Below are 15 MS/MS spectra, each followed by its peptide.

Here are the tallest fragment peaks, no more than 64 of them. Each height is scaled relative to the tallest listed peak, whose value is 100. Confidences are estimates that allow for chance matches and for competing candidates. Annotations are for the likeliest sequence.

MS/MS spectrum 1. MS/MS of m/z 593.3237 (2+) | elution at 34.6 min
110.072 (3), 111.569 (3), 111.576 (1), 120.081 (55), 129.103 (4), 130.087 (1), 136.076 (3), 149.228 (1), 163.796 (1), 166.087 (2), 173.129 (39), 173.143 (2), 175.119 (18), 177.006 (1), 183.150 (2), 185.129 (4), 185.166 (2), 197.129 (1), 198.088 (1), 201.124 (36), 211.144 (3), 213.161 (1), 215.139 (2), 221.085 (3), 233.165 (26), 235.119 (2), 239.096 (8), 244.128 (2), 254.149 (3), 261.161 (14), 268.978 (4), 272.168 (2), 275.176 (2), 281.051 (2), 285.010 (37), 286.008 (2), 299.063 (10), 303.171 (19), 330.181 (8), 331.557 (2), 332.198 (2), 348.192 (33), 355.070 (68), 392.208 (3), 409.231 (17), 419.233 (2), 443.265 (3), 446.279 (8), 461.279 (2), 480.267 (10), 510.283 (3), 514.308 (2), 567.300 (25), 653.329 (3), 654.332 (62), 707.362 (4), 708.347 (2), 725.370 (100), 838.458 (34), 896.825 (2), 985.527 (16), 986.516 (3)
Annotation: 175.119 y1, 409.231 y3, 480.267 y4, 567.300 y5, 654.332 y6, 725.370 y7, 838.458 y8, 985.527 y9, 201.124 b2, 348.192 b3, 461.279 b4, 392.208 y3-NH3, 707.362 y7-H2O, 708.347 y7-NH3, 330.181 b3-H2O, 443.265 b4-H2O, 514.308 b5-H2O, 173.129 a2, 185.129 int(LA), 233.165 int(LF-CO), 235.119 int(PH), 261.161 int(LF), 332.198 int(FLA), 110.072 immonium H, 120.081 immonium F
Suggested sequence: SLFLASSAPHR (99%)
Modified residues: none; Molecular formula: C53H84N16O15; Calculated mass: 1184.6302 Da; Error: +2.2 ppm; Share of listed intensity explained: 70%; Bond coverage: 8 of 10

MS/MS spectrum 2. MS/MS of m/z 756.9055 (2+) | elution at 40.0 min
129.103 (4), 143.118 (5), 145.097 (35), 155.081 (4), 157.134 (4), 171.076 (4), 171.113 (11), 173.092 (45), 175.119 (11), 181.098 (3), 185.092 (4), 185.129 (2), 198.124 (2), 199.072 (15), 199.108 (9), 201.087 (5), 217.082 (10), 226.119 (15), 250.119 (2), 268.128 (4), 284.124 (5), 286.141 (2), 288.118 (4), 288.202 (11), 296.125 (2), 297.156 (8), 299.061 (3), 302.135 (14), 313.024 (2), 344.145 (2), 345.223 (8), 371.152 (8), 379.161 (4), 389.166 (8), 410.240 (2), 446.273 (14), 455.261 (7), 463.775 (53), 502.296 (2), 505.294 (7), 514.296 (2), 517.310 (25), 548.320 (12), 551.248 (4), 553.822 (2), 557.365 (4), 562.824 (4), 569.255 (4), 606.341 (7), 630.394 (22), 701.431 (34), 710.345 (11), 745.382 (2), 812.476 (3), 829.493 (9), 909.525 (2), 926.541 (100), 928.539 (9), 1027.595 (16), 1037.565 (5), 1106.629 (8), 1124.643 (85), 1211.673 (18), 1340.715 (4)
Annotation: 175.119 y1, 288.202 y2, 345.223 y3, 446.273 y4, 517.310 y5, 630.394 y6, 701.431 y7, 829.493 y8, 926.541 y9, 463.775 y9 2+, 1027.595 y10, 514.296 y10 2+, 1124.643 y11, 562.824 y11 2+, 1211.673 y12, 606.341 y12 2+, 1340.715 y13, 173.092 b2, 302.135 b3, 389.166 b4, 455.261 y9-NH3 2+, 505.294 y10-H2O 2+, 1106.629 y11-H2O, 553.822 y11-H2O 2+, 155.081 b2-H2O, 284.124 b3-H2O, 371.152 b4-H2O, 569.255 b6-H2O, 145.097 a2, 143.118 int(GI-CO), 157.134 int(AL-CO), 171.113 int(GI), 181.098 int(PT-H2O), 185.092 int(SP), 185.129 int(AL), 198.124 int(PQ-CO), 199.072 int(ES-H2O), 199.108 int(PT), 201.087 int(AE), 217.082 int(ES), 226.119 int(PQ), 268.128 int(SPT-H2O), 286.141 int(SPT), 288.118 int(AES), 297.156 int(PQA), 410.240 int(PQAL)
Suggested sequence: TAESPTPQALATGIR (99%)
Modified residues: none; Molecular formula: C64H109N19O23; Calculated mass: 1511.7944 Da; Error: +1.4 ppm; Share of listed intensity explained: 90%; Bond coverage: 13 of 14

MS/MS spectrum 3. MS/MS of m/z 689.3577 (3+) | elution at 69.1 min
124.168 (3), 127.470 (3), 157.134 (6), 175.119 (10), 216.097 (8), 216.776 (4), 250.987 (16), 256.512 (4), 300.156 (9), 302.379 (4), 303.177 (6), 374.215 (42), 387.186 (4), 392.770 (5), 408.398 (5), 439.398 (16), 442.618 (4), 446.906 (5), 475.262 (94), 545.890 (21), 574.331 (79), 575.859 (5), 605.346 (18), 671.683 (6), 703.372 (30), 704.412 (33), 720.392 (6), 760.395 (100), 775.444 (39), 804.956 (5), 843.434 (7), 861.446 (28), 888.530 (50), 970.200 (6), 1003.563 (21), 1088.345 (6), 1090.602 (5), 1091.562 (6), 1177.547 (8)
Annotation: 175.119 y1, 303.177 y2, 374.215 y3, 475.262 y4, 574.331 y5, 703.372 y6, 760.395 y7, 861.446 y8, 1177.547 y11, 605.346 b6, 704.412 b7, 775.444 b8, 888.530 b9, 1003.563 b10, 1090.602 b11, 843.434 y8-H2O, 216.097 int(NT), 300.156 int(AID), 387.186 int(AIDS)
Suggested sequence: SPVAHLVAIDSNTGEVTAQR isolated at M+1 (85%)
Modified residues: none; Molecular formula: C87H145N27O31; Calculated mass: 2064.0600 Da; Share of listed intensity explained: 81%; Bond coverage: 14 of 19

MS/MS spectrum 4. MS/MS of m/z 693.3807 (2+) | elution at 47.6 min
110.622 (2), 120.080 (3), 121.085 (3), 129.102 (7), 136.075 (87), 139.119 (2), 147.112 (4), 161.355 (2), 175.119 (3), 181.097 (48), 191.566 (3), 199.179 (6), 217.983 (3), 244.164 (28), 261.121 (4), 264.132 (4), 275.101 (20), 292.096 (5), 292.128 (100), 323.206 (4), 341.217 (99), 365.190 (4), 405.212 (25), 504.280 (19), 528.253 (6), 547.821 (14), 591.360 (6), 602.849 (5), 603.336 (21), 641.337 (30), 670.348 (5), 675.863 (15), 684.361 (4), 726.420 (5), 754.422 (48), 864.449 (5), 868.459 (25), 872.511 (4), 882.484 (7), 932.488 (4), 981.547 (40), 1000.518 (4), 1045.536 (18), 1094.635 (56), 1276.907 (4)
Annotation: 147.112 y1, 244.164 y2, 341.217 y3, 504.280 y4, 641.337 y5, 754.422 y6, 868.459 y7, 981.547 y8, 1094.635 y9, 547.821 y9 2+, 292.128 b2, 405.212 b3, 882.484 b7, 1045.536 b8, 129.102 y1-H2O, 323.206 y3-H2O, 603.336 y10-NH3 2+, 275.101 b2-NH3, 264.132 a2, 261.121 int(YP), 365.190 int(NLH), 528.253 int(NLHY), 136.075 immonium Y
Suggested sequence: YQLLNLHYPPK (99%)
Modified residues: none; Molecular formula: C67H100N16O16; Calculated mass: 1384.7503 Da; Error: -2.5 ppm; Share of listed intensity explained: 82%; Bond coverage: 9 of 10

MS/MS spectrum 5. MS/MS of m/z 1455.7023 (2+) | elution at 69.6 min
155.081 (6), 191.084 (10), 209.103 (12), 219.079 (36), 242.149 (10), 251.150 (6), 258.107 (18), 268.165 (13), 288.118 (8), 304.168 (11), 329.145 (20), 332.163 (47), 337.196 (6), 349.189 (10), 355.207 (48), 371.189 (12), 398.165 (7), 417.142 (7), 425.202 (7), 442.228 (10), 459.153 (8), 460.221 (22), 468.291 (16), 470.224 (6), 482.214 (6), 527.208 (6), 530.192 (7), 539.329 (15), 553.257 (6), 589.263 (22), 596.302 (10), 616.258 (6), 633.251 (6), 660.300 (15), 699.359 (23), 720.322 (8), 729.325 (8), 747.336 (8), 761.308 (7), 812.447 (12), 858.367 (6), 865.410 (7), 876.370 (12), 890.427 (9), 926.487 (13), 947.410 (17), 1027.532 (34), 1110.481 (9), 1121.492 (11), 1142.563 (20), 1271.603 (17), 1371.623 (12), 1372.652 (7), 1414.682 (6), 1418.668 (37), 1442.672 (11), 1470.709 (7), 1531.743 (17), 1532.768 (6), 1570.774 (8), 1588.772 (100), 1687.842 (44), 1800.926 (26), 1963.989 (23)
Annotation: 355.207 y3, 468.291 y4, 539.329 y5, 699.359 y6, 812.447 y7, 926.487 y8, 1027.532 y9, 1142.563 y10, 1271.603 y11, 1418.668 y12, 1531.743 y13, 1588.772 y14, 1687.842 y15, 1800.926 y16, 1963.989 y17, 219.079 b2, 332.163 b3, 460.221 b4, 589.263 b5, 660.300 b6, 747.336 b7, 876.370 b8, 947.410 b9, 1110.481 b10, 337.196 y3-H2O, 1570.774 y14-H2O, 155.081 b2-CH4SO, 268.165 b3-CH4SO, 596.302 b6-CH4SO, 729.325 b7-H2O, 858.367 b8-H2O, 191.084 a2, 304.168 a3, 209.103 int(HA), 242.149 int(LQ), 251.150 int(IH), 258.107 int(QE), 288.118 int(EAS), 329.145 int(QEA), 371.189 int(LQE), 442.228 int(ALQE), 482.214 int(C[Carbamidomethyl]AIH)
Suggested sequence: M[Oxidation]ALQEASEAYLVGLFEDTNLC[Carbamidomethyl]AIHAK (99%)
Modified residues: oxidation on M1 and carbamidomethylation on C21; Molecular formula: C127H200N32O42S2; Calculated mass: 2909.3939 Da; Error: -1.3 ppm; Share of listed intensity explained: 83%; Bond coverage: 22 of 25

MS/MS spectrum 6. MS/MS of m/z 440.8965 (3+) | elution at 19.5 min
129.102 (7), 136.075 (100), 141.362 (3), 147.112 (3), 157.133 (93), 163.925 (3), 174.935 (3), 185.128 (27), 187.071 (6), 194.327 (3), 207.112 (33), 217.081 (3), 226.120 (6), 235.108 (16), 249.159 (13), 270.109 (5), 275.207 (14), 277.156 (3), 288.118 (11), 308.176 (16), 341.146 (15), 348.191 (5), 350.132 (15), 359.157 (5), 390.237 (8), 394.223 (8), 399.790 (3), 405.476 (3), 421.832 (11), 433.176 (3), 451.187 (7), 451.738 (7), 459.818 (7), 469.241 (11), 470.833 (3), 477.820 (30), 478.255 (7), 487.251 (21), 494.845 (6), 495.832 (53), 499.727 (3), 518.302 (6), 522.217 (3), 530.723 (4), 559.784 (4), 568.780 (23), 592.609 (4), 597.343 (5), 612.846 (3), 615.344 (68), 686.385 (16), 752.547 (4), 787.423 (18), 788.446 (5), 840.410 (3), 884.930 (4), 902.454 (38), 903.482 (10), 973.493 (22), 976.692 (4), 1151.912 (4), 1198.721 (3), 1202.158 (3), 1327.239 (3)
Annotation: 147.112 y1, 275.207 y2, 390.237 y3, 615.344 y5, 308.176 y5 2+, 686.385 y6, 787.423 y7, 394.223 y7 2+, 902.454 y8, 451.738 y8 2+, 973.493 y9, 487.251 y9 2+, 568.780 y10 2+, 185.128 b2, 348.191 b3, 129.102 y1-H2O, 597.343 y5-H2O, 559.784 y10-H2O 2+, 157.133 a2, 187.071 int(AD), 207.112 int(YA-CO), 217.081 int(DT), 226.120 int(PQ), 235.108 int(YA), 249.159 int(LY-CO), 270.109 int(ADT-H2O), 277.156 int(LY), 288.118 int(ADT), 341.146 int(PQD), 350.132 int(YAD), 359.157 int(ADTA), 469.241 int(PQDK), 136.075 immonium Y
Suggested sequence: ALYADTAPQDKK (99%)
Modified residues: none; Molecular formula: C58H93N15O20; Calculated mass: 1319.6721 Da; Error: -3.4 ppm; Share of listed intensity explained: 75%; Bond coverage: 9 of 11

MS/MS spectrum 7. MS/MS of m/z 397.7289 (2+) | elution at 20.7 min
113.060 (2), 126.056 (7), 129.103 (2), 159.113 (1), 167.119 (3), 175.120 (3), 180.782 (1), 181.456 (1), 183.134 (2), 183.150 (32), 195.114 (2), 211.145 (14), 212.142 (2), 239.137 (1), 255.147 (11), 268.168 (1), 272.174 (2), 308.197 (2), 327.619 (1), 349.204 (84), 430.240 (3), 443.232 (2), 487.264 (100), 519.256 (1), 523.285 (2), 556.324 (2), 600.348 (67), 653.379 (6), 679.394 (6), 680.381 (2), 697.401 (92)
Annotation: 175.120 y1, 272.174 y2, 430.240 y4, 487.264 y5, 600.348 y6, 697.401 y7, 349.204 y7 2+, 195.114 b2, 308.197 b3, 523.285 b6, 255.147 y2-NH3, 679.394 y7-H2O, 680.381 y7-NH3, 167.119 a2, 183.150 int(PL-CO), 211.145 int(PL), 268.168 int(PLG)
Suggested sequence: PPLGGTPR (99%)
Modified residues: none; Molecular formula: C35H59N11O10; Calculated mass: 793.4446 Da; Error: -1.7 ppm; Share of listed intensity explained: 93%; Bond coverage: 6 of 7

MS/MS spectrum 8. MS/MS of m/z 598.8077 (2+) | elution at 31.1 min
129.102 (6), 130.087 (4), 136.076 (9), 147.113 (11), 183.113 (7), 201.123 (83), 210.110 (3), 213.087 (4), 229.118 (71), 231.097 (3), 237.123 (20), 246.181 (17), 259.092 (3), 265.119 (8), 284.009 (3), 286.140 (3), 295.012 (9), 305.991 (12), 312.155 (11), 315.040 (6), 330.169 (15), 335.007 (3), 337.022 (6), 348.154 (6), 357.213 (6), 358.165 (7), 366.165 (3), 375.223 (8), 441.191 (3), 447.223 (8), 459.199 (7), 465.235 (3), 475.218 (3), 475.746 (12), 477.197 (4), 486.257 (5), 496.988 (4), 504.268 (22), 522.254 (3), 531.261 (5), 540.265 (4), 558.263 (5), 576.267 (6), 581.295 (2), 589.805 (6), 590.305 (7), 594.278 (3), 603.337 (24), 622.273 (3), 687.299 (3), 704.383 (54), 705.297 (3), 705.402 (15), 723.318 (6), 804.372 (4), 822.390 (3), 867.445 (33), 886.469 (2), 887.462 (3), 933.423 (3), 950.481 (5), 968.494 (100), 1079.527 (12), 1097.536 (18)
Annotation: 147.113 y1, 246.181 y2, 375.223 y3, 504.268 y4, 603.337 y5, 704.383 y6, 867.445 y7, 968.494 y8, 1097.536 y9, 229.118 b2, 330.169 b3, 594.278 b5, 822.390 b7, 129.102 y1-H2O, 130.087 y1-NH3, 357.213 y3-H2O, 486.257 y4-H2O, 950.481 y8-H2O, 475.746 y8-H2O 2+, 1079.527 y9-H2O, 540.265 y9-H2O 2+, 312.155 b3-H2O, 475.218 b4-H2O, 576.267 b5-H2O, 804.372 b7-H2O, 933.423 b8-H2O, 201.123 a2, 589.805 parent-H2O 2+, 213.087 int(ET-H2O), 231.097 int(ET), 237.123 int(TY-CO), 259.092 int(EE), 265.119 int(TY), 348.154 int(TYT-H2O), 366.165 int(TYT), 465.235 int(TYTV), 136.076 immonium Y, 590.305 parent-H2O 2+ M+1
Suggested sequence: VETYTVEEVK (99%)
Modified residues: none; Molecular formula: C53H85N11O20; Calculated mass: 1195.5972 Da; Error: +3.0 ppm; Share of listed intensity explained: 82%; Bond coverage: 9 of 9

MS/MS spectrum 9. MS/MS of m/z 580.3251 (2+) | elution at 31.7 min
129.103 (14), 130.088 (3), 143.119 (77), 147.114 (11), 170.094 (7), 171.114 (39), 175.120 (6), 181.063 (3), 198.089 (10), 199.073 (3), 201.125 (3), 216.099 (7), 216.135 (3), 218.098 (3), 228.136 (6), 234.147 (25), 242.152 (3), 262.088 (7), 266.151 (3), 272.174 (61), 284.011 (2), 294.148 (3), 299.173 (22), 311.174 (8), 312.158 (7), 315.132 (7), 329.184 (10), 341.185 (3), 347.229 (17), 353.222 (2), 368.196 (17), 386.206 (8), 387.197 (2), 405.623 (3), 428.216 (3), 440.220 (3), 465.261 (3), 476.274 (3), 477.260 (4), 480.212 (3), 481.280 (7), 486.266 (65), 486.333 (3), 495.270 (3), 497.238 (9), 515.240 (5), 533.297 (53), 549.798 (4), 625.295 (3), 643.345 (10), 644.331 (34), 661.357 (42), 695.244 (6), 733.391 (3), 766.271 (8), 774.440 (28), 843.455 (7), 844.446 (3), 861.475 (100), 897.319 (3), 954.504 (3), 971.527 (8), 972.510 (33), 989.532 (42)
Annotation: 147.114 y1, 234.147 y2, 347.229 y3, 476.274 y4, 533.297 y5, 661.357 y6, 774.440 y7, 861.475 y8, 989.532 y9, 495.270 y9 2+, 171.114 b2, 299.173 b3, 386.206 b4, 129.103 y1-H2O, 130.088 y1-NH3, 216.135 y2-H2O, 643.345 y6-H2O, 644.331 y6-NH3, 844.446 y8-NH3, 971.527 y9-H2O, 972.510 y9-NH3, 486.266 y9-H2O 2+, 368.196 b4-H2O, 481.280 b5-H2O, 143.119 a2, 198.089 int(QS-H2O), 201.125 int(SI), 216.099 int(QS), 228.136 int(VQ), 242.152 int(IQ), 311.174 int(QSI-H2O), 315.132 int(QGE), 329.184 int(QSI), 428.216 int(IQGE)
Suggested sequence: AVQSIQGELSK (99%)
Modified residues: none; Molecular formula: C49H86N14O18; Calculated mass: 1158.6245 Da; Error: +9.6 ppm; Share of listed intensity explained: 80%; Bond coverage: 9 of 10

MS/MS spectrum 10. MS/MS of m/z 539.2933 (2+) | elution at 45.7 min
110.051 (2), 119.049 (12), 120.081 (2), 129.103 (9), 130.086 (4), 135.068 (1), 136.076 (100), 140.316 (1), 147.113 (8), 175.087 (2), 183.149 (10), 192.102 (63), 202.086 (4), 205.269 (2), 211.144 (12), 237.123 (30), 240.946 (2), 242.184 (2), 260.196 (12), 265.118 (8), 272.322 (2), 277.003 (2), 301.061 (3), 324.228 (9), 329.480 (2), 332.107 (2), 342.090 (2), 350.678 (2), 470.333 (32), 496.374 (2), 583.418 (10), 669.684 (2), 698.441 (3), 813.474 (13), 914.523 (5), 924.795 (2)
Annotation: 147.113 y1, 260.196 y2, 470.333 y4, 583.418 y5, 698.441 y6, 813.474 y7, 914.523 y8, 265.118 b2, 129.103 y1-H2O, 130.086 y1-NH3, 242.184 y2-H2O, 237.123 a2, 183.149 int(IP-CO), 211.144 int(IP), 324.228 int(IPL), 332.107 int(TDD), 136.076 immonium Y
Suggested sequence: YTDDIPLLK (99%)
Modified residues: none; Molecular formula: C50H80N10O16; Calculated mass: 1076.5754 Da; Error: -3.1 ppm; Share of listed intensity explained: 71%; Bond coverage: 7 of 8

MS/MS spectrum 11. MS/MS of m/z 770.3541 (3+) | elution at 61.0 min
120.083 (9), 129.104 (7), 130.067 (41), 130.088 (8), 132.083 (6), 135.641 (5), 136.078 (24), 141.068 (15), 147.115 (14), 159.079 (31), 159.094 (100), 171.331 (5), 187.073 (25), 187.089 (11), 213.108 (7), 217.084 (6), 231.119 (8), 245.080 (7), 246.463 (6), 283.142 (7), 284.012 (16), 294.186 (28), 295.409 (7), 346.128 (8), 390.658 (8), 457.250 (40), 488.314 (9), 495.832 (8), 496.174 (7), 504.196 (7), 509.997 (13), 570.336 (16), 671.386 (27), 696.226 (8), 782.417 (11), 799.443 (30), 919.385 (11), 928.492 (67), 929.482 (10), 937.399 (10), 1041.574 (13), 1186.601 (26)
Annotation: 147.115 y1, 294.186 y2, 457.250 y3, 570.336 y4, 671.386 y5, 799.443 y6, 928.492 y7, 1041.574 y8, 129.104 y1-H2O, 130.088 y1-NH3, 782.417 y6-NH3, 217.084 int(TD), 245.080 int(DE), 346.128 int(TDE), 120.083 immonium F, 136.078 immonium Y, 159.094 immonium W
Suggested sequence: [Acetyl]-ETDEEYLWC[Carbamidomethyl]IEQTLYFK (99%)
Modified residues: acetylation on the N-terminus and carbamidomethylation on C9; Molecular formula: C106H149N21O35S; Calculated mass: 2308.0246 Da; Error: +6.9 ppm; Share of listed intensity explained: 58%; Bond coverage: 8 of 16

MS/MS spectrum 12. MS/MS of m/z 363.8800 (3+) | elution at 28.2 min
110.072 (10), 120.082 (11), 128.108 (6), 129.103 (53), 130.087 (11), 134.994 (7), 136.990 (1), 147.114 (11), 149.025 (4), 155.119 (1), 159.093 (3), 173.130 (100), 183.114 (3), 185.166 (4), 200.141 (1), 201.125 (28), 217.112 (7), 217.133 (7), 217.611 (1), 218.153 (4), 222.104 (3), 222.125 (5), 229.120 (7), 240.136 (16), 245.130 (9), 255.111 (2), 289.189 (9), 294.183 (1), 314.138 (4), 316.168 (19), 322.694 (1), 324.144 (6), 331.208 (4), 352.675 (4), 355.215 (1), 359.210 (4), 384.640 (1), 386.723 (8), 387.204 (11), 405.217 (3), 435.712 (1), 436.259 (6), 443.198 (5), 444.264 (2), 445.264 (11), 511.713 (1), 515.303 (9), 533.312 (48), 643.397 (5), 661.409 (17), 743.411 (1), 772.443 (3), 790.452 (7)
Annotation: 147.114 y1, 218.153 y2, 289.189 y3, 436.259 y4, 533.312 y5, 661.409 y6, 331.208 y6 2+, 790.452 y7, 445.264 y8 2+, 201.125 b2, 129.103 y1-H2O, 130.087 y1-NH3, 200.141 y2-H2O, 322.694 y6-NH3 2+, 772.443 y7-H2O, 386.723 y7-H2O 2+, 183.114 b2-H2O, 173.130 a2, 217.133 int(PF-CO), 229.120 int(VE), 245.130 int(PF), 316.168 int(PFA), 387.204 int(PFAA), 444.264 int(KPFA), 120.082 immonium F
Suggested sequence: SLVEKPFAAK (90%)
Modified residues: none; Molecular formula: C51H84N12O14; Calculated mass: 1088.6230 Da; Error: -4.4 ppm; Share of listed intensity explained: 77%; Bond coverage: 8 of 9

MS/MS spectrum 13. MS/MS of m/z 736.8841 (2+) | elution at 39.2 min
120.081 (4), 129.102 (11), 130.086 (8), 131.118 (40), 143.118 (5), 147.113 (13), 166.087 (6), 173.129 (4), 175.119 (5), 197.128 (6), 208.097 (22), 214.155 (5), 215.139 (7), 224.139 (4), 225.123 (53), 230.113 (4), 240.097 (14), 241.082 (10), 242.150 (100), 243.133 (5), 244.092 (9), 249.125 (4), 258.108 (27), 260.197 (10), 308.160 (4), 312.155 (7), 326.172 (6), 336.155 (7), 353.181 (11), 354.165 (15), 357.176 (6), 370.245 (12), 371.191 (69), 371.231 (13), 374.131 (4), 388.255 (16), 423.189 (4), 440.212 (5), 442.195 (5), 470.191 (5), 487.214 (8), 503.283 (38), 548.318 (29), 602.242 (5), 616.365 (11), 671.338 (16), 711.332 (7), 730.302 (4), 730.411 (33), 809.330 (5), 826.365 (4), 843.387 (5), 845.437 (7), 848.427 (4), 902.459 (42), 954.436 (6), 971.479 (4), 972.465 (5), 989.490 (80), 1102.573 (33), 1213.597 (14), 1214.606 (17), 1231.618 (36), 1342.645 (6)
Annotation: 147.113 y1, 260.197 y2, 388.255 y3, 503.283 y4, 616.365 y5, 730.411 y6, 845.437 y7, 902.459 y8, 989.490 y9, 1102.573 y10, 1231.618 y11, 242.150 b2, 371.191 b3, 129.102 y1-H2O, 130.086 y1-NH3, 370.245 y3-H2O, 371.231 y3-NH3, 971.479 y9-H2O, 972.465 y9-NH3, 1213.597 y11-H2O, 1342.645 y12-NH3, 671.338 y12-H2O 2+, 224.139 b2-H2O, 225.123 b2-NH3, 353.181 b3-H2O, 354.165 b3-NH3, 214.155 a2, 215.139 int(EL-CO), 230.113 int(QE-CO), 240.097 int(QE-H2O), 243.133 int(EL), 244.092 int(DQ), 258.108 int(QE), 357.176 int(IDQ), 374.131 int(SGDN), 1214.606 y11-H2O M+1
Suggested sequence: IQELSGDNIDQIK (99%)
Modified residues: none; Molecular formula: C62H105N17O24; Calculated mass: 1471.7518 Da; Error: +1.2 ppm; Share of listed intensity explained: 77%; Bond coverage: 11 of 12

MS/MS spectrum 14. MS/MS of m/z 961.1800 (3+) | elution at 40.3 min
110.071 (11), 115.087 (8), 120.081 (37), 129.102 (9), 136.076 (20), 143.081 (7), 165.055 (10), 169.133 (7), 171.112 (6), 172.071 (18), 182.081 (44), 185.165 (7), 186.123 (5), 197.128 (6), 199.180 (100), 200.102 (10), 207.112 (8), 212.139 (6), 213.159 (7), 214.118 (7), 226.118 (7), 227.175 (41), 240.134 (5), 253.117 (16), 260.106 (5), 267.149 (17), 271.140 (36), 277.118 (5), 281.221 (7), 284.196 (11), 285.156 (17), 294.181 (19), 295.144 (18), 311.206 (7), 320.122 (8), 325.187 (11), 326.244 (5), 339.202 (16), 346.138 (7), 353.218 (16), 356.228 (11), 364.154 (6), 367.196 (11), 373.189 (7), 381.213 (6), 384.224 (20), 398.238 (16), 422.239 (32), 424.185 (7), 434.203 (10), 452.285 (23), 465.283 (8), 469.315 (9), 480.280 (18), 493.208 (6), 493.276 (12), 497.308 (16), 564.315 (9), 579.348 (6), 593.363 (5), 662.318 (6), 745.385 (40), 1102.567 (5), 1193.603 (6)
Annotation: 182.081 y1, 253.117 y2, 745.385 y7, 227.175 b2, 284.196 b3, 398.238 b4, 497.308 b5, 434.203 y4-H2O, 381.213 b4-NH3, 480.280 b5-NH3, 593.363 b6-NH3, 199.180 a2, 469.315 a5, 115.087 int(AA-CO), 143.081 int(AA), 169.133 int(PV-CO), 171.112 int(LG), 172.071 int(GN), 185.165 int(VL-CO), 186.123 int(GK), 197.128 int(PV), 200.102 int(QA), 213.159 int(VL), 214.118 int(NV), 260.106 int(VC[Carbamidomethyl]), 271.140 int(GNV), 277.118 int(EF), 285.156 int(LGN), 294.181 int(PPV), 325.187 int(PVQ), 373.189 int(LVC[Carbamidomethyl]), 384.224 int(LGNV), 422.239 int(PPVQ), 493.276 int(PPVQA), 564.315 int(PPVQAA), 110.071 immonium H, 120.081 immonium F, 136.076 immonium Y
Suggested sequence: LLGNVLVC[Carbamidomethyl]VLAHHFGKEFTPPVQAAY isolated at M+1 (90%)
Modified residues: carbamidomethylation on C8; Molecular formula: C135H206N34O34S; Calculated mass: 2879.5156 Da; Share of listed intensity explained: 73%; Bond coverage: 7 of 25

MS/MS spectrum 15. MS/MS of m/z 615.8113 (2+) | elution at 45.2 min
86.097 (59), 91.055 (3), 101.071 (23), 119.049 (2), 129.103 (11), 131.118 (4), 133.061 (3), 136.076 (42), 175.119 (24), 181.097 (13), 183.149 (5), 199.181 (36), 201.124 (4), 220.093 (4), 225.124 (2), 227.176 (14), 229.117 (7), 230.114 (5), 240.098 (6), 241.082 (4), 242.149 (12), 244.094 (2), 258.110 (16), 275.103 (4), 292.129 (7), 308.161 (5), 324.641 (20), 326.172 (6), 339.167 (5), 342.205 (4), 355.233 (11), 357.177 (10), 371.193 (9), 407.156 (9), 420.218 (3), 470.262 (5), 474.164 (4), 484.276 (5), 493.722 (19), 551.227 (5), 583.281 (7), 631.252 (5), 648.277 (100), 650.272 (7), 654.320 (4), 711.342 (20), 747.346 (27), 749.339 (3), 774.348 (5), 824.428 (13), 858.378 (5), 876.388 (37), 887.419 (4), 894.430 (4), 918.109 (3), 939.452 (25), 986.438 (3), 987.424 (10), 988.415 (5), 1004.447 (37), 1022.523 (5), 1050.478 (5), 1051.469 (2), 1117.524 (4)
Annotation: 175.119 y1, 551.227 y4, 648.277 y5, 324.641 y5 2+, 747.346 y6, 876.388 y7, 1004.447 y8, 1117.524 y9, 227.176 b2, 355.233 b3, 484.276 b4, 631.252 y5-NH3, 858.378 y7-H2O, 986.438 y8-H2O, 987.424 y8-NH3, 493.722 y8-H2O 2+, 199.181 a2, 201.124 int(EV-CO), 229.117 int(EV), 230.114 int(QE-CO), 240.098 int(QE-H2O), 242.149 int(LQ), 258.110 int(QE), 308.161 int(EVP-H2O), 326.172 int(EVP), 339.167 int(QEV-H2O), 357.177 int(QEV), 371.193 int(LQE), 470.262 int(LQEV), 474.164 int(PC[Carbamidomethyl]TD), 86.097 immonium L/I, 101.071 immonium Q
Suggested sequence: ILQEVPC[Carbamidomethyl]TDR (99%)
Modified residues: carbamidomethylation on C7; Molecular formula: C51H87N15O18S; Calculated mass: 1229.6074 Da; Error: +0.5 ppm; Share of listed intensity explained: 70%; Bond coverage: 7 of 9

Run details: The sample analysed here came from Homo sapiens. Fragmentation | HCD.